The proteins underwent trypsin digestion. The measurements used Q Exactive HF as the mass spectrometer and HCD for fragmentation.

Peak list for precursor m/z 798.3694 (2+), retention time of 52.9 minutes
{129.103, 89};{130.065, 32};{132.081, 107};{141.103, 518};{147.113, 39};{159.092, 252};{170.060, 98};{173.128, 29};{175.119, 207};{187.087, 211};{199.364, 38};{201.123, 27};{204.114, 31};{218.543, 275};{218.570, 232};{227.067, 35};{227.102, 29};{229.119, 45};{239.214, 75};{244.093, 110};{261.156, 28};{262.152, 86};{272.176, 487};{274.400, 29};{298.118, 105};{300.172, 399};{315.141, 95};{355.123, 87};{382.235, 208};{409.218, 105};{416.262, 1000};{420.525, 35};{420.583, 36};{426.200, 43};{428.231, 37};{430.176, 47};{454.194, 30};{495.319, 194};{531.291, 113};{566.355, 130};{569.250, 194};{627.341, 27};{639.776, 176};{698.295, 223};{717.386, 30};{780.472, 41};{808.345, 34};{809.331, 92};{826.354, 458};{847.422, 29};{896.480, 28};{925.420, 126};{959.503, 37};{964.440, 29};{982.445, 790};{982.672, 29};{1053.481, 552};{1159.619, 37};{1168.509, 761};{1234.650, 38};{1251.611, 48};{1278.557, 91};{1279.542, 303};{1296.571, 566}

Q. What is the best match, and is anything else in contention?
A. LWQDAGVQEC[Carbamidomethyl]FSR 99%

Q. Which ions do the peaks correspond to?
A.
  982.445 y8+
  1168.509 y10+
  1296.571 y11+
  1053.481 y9+
  272.176 a2+
  826.354 y6+
  300.172 b2+
  1279.542 y11-NH3+
  159.092 Imm-W
  698.295 y5+
  175.119 y1+
  569.250 y4+
  639.776 y11-H2O++
  925.420 y7+
  244.093 int QD
  409.218 y3+
  809.331 y6-NH3+
  1278.557 y11-H2O+
  262.152 y2+
  430.176 int WQD
  428.231 b3+
  808.345 y6-H2O+
  964.440 y8-H2O+